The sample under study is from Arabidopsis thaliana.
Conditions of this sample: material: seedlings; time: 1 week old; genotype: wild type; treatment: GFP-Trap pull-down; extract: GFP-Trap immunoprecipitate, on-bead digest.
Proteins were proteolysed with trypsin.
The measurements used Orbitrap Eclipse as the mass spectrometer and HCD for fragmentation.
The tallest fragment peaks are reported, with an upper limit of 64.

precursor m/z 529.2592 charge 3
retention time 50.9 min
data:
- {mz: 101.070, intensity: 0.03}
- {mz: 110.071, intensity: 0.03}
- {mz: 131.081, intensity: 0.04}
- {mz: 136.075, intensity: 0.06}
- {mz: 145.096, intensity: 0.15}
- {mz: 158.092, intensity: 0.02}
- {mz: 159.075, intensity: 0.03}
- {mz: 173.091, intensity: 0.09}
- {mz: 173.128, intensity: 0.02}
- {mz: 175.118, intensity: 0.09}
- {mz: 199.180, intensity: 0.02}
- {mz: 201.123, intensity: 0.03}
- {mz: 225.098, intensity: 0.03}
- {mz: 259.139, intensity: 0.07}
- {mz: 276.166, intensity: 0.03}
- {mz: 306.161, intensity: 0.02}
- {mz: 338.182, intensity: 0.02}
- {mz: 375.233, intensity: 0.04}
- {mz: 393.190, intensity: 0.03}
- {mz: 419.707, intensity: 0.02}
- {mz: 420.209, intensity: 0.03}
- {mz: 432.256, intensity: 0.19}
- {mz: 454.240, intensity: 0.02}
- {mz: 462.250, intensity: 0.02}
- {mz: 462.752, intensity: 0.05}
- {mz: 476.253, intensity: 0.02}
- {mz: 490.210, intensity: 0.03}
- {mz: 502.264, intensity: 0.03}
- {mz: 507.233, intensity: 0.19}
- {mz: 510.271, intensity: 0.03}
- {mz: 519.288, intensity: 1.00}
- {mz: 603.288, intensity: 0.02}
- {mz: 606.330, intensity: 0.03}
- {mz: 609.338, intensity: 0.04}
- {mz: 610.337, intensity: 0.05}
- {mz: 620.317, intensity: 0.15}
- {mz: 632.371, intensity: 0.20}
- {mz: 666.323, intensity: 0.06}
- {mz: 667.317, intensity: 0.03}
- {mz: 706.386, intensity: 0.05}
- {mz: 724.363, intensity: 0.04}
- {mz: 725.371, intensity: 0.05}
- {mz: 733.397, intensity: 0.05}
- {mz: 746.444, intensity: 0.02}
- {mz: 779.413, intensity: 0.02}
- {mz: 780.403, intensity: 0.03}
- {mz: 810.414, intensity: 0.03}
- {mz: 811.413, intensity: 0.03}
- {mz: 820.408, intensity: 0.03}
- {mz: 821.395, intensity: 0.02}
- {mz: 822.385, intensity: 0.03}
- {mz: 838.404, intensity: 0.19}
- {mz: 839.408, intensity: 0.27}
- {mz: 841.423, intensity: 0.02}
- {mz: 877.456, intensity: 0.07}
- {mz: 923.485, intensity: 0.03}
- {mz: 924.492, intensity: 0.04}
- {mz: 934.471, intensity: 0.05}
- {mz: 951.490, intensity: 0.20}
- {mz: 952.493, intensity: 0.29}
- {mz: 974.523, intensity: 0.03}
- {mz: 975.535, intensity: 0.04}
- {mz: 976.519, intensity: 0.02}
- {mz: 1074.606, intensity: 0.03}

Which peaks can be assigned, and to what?
y1 at 175.118, y2 at 306.161, y3 at 393.190, y4 at 507.233, y5 at 620.317, y6 at 733.397, y8 at 877.456, b2 at 159.075, y1-NH3 at 158.092, y4-NH3 at 490.210, y5-NH3 at 603.288, a2 at 131.081, a3 at 259.139, imm. Q at 101.070, imm. Y at 136.075

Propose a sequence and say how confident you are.
SAQGTTYGSLLNSMR
Confidence: 99%
Probable co-eluting peptide: TALSHVDNLISGVTR [z=3] - b2 at 173.091, y2 at 276.166, y3 at 375.233, y4 at 432.256, y5 at 519.288, b6 at 609.338, y6 at 632.371, b7 at 724.363, b8 at 838.404, b9 at 951.490, y9 at 974.523